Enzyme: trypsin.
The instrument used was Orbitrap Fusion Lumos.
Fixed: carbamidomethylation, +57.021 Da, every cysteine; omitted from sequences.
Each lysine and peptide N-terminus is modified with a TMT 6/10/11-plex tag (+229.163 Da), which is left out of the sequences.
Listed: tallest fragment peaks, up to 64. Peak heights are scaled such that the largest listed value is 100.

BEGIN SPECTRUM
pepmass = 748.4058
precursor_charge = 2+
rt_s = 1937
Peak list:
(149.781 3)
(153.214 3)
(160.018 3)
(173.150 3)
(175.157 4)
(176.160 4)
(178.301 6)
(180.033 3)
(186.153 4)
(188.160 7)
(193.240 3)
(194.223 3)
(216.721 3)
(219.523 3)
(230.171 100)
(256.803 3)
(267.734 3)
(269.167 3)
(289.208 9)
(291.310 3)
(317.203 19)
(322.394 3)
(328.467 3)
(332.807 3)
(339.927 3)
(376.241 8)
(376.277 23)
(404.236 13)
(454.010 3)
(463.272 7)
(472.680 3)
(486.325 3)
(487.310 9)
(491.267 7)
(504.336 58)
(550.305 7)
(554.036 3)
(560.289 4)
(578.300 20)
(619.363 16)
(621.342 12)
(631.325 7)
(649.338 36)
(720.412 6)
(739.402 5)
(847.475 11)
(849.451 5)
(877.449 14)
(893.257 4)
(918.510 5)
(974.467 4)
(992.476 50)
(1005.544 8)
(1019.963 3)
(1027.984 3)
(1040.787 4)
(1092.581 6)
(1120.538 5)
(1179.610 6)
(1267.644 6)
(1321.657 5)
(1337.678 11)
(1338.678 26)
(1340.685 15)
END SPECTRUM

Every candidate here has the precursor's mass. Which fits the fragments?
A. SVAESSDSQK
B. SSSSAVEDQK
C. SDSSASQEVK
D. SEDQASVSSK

Answer: B

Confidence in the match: very strong
Peak annotations: y1 = 376.277; y2 = 504.336; y3 = 619.363; y5 = 847.475; y6 = 918.510; y7 = 1005.544; y8 = 1092.581; y9 = 1179.610; b1 = 317.203; b2 = 404.236; b3 = 491.267; b4 = 578.300; b5 = 649.338; b7 = 877.449; b8 = 992.476; b9 = 1120.538; y2-H2O = 486.325; y2-NH3 = 487.310; b4-H2O = 560.289; b5-H2O = 631.325; b8-H2O = 974.467; a1 = 289.208; a2 = 376.241; a3 = 463.272; a4 = 550.305; a5 = 621.342; a7 = 849.451; precursor-H2O++ = 739.402; cleaved tag = 230.171